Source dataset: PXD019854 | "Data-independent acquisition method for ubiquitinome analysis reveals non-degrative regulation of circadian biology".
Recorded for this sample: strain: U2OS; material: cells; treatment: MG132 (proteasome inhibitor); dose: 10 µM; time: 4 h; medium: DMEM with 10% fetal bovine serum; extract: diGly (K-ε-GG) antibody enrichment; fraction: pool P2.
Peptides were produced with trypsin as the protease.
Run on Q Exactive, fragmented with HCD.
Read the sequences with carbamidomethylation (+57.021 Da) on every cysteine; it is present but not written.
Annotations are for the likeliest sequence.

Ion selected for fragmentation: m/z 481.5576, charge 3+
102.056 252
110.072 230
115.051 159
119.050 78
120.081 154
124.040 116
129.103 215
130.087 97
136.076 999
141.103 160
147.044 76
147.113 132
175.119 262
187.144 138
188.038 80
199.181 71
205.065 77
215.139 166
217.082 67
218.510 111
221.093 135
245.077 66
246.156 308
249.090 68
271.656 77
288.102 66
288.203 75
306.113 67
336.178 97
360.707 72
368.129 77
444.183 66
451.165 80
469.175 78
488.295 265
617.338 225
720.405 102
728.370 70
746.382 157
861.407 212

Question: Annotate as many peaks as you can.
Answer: 175.12 [y(1) +R], 246.16 [y(2) +A], 488.30 [y(3) +K[GG]], 617.34 [y(4) +E], 746.38 [y(5) +E], 861.41 [y(6) +D], 221.09 [b(2) +YG], 368.13 [b(3) +M[Oxidation]], 469.18 [b(4) +T], 728.37 [y(5)-H2O], 451.17 [b(4)-H2O], 187.14 [TL-CO internal], 205.07 [GM[Oxidation] internal], 215.14 [TL internal], 217.08 [DE-CO internal], 245.08 [DE internal], 249.09 [M[Oxidation]T internal], 288.10 [GM[Oxidation]T-H2O internal], 306.11 [GM[Oxidation]T internal], 102.06 [imm(E)], 136.08 [imm(Y)]

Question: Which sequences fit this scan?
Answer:
1. YGM[Oxidation]TLDEEK[GG]AR 0.99